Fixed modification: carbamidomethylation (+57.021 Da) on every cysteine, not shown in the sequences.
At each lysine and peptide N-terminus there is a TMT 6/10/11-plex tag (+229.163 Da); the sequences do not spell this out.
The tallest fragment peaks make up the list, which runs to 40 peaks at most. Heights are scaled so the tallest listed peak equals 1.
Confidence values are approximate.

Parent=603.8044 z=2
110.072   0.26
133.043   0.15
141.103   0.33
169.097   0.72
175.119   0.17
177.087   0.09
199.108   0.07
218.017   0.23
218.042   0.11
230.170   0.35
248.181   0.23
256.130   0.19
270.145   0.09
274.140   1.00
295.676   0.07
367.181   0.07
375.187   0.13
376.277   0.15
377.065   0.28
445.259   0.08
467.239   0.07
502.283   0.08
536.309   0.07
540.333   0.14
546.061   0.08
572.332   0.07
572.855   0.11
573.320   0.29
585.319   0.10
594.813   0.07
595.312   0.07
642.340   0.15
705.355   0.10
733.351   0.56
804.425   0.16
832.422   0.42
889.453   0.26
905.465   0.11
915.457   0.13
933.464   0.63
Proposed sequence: SQGACVTPAS, 99%
Mods: only the fixed ones | Chemical formula: C46[13C]4H84N13[15N]O18S | Mass error: +2.4 ppm | Cleavages seen: 7 of 9 | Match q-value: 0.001 | Species: Rattus norvegicus | Peptide ends: one end was not made by the enzyme
Fragment ions: 133.043 C(cam) immonium, 141.103 int PA-CO, 169.097 int PA, 177.087 y2, 199.108 int TP, 230.170 whole tag, 256.130 y3-H2O, 270.145 int TPA, 274.140 y3, 375.187 y4, 445.259 b2, 502.283 b3, 573.320 b4, 705.355 a5, 733.351 b5, 804.425 a6, 832.422 b6, 915.457 b7-H2O, 933.464 b7

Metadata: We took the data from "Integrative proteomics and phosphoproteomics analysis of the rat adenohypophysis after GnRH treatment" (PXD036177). The analysed material came from Rattus norvegicus. Sample conditions: material: adenohypophysis; multiplexed conditions: negative control and GnRH (gonadorelin) treated. Peptides were produced with trypsin as the protease. For these measurements the instrument was Q Exactive HF and fragmentation was done by HCD.